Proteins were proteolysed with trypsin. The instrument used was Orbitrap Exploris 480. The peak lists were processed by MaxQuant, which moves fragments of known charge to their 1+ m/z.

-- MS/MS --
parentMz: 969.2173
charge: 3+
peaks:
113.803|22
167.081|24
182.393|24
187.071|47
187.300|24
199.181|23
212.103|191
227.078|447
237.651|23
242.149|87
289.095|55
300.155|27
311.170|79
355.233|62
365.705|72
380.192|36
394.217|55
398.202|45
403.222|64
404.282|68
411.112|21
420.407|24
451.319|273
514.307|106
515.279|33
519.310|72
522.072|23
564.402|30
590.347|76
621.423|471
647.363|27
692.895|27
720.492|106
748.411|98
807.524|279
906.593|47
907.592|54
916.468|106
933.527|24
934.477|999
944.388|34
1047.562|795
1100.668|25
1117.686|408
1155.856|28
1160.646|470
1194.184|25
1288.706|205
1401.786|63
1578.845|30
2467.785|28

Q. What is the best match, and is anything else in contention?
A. (+304.21)-VDAGTGELLQIVC(+57.02)GAPNVSVGIK(+304.21)
Estimated confidence: secure, 99%
Competing matches: -

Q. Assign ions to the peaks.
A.
934.477 b7
1047.562 b8
621.423 y3
1160.646 b9
1117.686 y8
807.524 y5
451.319 y1
1288.706 b10
212.103 int(PN)
720.492 y4
916.468 b7-H2O
748.411 b5
242.149 int(LQ)
311.170 int(PNV)
590.347 b3
519.310 b2
404.282 b1
1401.786 b11
355.233 int(LLQ)
289.095 int(C(+57.02)GA)
907.592 y6 isotope
187.071 int(DA)
906.593 y6
398.202 int(PNVS)
564.402 y2
300.155 int(GEL)
647.363 b4
1100.668 y8-NH3

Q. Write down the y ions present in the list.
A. y1, y2, y3, y4, y5, y6 and y8.

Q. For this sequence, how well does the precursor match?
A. Error +2.1 ppm vs. calculated m/z 969.2153.